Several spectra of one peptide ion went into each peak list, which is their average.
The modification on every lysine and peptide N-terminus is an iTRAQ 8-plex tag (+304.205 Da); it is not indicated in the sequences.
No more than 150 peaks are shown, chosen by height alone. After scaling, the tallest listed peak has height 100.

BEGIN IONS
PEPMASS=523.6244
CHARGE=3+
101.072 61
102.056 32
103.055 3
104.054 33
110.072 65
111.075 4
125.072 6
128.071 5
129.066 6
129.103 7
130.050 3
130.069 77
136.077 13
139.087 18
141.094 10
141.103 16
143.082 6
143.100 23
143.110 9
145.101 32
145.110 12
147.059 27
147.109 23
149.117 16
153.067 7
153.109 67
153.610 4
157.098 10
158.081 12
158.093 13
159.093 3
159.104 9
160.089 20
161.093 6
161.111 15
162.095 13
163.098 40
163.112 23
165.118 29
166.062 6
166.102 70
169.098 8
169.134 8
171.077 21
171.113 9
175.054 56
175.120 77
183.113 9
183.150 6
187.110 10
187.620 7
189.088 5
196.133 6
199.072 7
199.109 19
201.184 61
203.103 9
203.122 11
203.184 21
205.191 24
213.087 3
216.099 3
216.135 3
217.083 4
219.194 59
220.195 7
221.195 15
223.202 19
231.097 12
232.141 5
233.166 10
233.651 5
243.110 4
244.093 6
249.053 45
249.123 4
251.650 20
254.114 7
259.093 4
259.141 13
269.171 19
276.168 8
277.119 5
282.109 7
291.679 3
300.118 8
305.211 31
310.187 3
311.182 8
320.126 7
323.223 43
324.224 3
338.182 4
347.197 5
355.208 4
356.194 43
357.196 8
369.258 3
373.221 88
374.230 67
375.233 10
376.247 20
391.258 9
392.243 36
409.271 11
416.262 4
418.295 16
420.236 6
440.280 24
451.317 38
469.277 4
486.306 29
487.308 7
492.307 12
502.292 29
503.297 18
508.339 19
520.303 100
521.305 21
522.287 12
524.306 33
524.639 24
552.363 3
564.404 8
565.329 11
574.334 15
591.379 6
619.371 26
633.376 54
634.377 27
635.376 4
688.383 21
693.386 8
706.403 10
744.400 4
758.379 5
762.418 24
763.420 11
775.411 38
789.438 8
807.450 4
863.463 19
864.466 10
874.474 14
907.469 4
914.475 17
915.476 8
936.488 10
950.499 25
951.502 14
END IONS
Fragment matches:
175.120,y1
276.168,y2
373.221,y3
187.110,y3++
486.306,y4
633.376,y5
762.418,y6
863.463,y7
950.499,y8
392.243,b1
520.303,b2
619.371,b3
706.403,b4
807.450,b5
936.488,b6
158.093,y1-NH3
259.141,y2-NH3
355.208,y3-H2O
356.194,y3-NH3
469.277,y4-NH3
744.400,y6-H2O
502.292,b2-H2O
688.383,b4-H2O
789.438,b5-H2O
492.307,a2
591.379,a3
101.072,immonium Q
102.056,immonium E
305.211,whole tag
159.093,y1-NH3 M+1
357.196,y3-NH3 M+1
487.308,y4 M+1
503.297,b2-H2O M+1
521.305,b2 M+1
634.377,y5 M+1
635.376,y5 M+2
763.420,y6 M+1
864.466,y7 M+1
951.502,y8 M+1
Top hit: SQVSTEFIPTR (99%)
Modified residues: only the fixed ones
Calculated mass: 1567.8513 Da
Matched intensity: 34%
Backbone bonds with an ion: 10 of 10

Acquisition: The sample was taken from Escherichia coli. Frag. method: HCD.